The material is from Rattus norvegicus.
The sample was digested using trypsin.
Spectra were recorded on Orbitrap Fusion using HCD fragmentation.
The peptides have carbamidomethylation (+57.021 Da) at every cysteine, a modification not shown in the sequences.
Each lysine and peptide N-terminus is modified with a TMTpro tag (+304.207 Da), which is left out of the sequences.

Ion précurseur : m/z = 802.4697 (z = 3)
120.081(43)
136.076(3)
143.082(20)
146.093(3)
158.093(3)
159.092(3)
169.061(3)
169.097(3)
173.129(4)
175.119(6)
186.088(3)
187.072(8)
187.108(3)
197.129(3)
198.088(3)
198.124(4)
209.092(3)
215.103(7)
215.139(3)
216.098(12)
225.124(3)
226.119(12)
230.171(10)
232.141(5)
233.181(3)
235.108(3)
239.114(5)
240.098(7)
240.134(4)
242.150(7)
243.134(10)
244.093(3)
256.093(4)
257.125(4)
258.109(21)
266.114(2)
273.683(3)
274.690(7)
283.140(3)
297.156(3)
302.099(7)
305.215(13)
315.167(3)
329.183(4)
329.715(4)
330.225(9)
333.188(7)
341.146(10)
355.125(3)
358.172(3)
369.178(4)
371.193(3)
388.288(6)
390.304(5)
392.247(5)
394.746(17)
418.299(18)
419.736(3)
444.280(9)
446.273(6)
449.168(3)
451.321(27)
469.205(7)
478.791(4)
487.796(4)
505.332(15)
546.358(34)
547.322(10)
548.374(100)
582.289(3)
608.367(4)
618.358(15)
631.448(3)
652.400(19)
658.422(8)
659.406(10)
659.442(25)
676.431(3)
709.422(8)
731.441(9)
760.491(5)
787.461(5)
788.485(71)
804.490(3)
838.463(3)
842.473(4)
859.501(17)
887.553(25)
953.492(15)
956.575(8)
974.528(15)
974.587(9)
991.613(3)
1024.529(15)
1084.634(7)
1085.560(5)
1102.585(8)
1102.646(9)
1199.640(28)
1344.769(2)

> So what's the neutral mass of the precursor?
That works out to 2404.387 Da: (m/z − 1.00728) × 3.

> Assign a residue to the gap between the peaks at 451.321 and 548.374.
The spacing of 97.053 matches proline (P), whose residue mass is 97.053.

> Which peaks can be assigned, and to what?
y1 +K = 451.321, y2 +P = 548.374, y2²⁺ = 274.690, y3 +Q = 676.431, y4 +Q = 804.490, b1 +L = 418.299, b2 +Q = 546.358, b3 +L = 659.442, b4 +E = 788.485, b5 +V = 887.553, b6 +S = 974.587, b7 +Q = 1102.646, b9 +LE = 1344.769, y3-H2O = 658.422, y3-NH3 = 659.406, y4-NH3 = 787.461, b6-H2O = 956.575, b7-H2O = 1084.634, a1 = 390.304, a3 = 631.448, a4 = 760.491, int. VSQ-H2O = 297.156, int. VSQ = 315.167, int. SQL = 329.183, int. QLE = 371.193, whole tag = 305.215

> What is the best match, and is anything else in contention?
{"LQLEVSQLEGSLQQPK": "99%"}

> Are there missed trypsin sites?
It has none.

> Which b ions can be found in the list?
b1, b2, b3, b4, b5, b6, b7 and b9.